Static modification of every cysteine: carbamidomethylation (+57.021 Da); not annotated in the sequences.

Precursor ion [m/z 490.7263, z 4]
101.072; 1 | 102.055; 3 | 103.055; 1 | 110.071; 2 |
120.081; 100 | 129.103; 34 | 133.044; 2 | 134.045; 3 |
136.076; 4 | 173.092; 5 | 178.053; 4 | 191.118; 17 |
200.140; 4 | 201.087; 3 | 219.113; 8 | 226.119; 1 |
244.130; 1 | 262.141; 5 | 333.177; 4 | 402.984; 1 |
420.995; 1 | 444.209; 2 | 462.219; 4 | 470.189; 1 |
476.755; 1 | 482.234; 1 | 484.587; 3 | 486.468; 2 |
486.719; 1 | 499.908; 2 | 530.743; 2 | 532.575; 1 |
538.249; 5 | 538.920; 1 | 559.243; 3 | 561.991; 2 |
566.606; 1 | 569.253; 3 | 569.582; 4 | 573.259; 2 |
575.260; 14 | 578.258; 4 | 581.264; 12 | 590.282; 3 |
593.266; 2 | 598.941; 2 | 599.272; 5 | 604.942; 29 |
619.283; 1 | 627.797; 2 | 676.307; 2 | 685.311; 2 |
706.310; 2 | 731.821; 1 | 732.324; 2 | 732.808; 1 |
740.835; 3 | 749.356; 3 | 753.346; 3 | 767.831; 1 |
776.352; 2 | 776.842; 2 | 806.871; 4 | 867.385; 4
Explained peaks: 134.045 = y1; 262.141 = y2; 333.177 = y3; 462.219 = y4; 590.282 = y5; 753.346 = y6; 867.385 = y7; 578.258 = y9++; 627.797 = y10++; 685.311 = y11++; 749.356 = y12++; 499.908 = y12+++; 806.871 = y13++; 538.249 = y13+++; 581.264 = y14+++; 604.942 = y15+++; 219.113 = b2; 706.310 = b6; 244.130 = y2-H2O; 444.209 = y4-H2O; 569.253 = y9-H2O++; 619.283 = y10-NH3++; 676.307 = y11-H2O++; 740.835 = b12-H2O++; 191.118 = a2; 486.468 = precursor-NH3++++; 173.092 = int. AE-CO; 200.140 = int. AK; 201.087 = int. AE; 101.072 = immonium Q; 102.055 = immonium E; 120.081 = immonium F; 133.044 = immonium C(cam); 136.076 = immonium Y; 486.719 = precursor-NH3++++ isotope
Peptide candidates:
* FAEDKDVCKNYQEAKD: 0.99
Formula: C83H126N22O31S | Mass error: +4.1 ppm | Intensity explained: 71% | Cleavages seen: 14 of 15 | Taxon: Bos taurus | Precursor neutral mass: 1958.876 Da | Order taken from the database: C8-K9

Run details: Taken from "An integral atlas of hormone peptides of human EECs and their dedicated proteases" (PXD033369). This one is from Homo sapiens. Experimental condition: genotype: wild type. Protease treatment was omitted before the peptides were measured. The mass spectrometer used for acquisition was Orbitrap Exploris 480.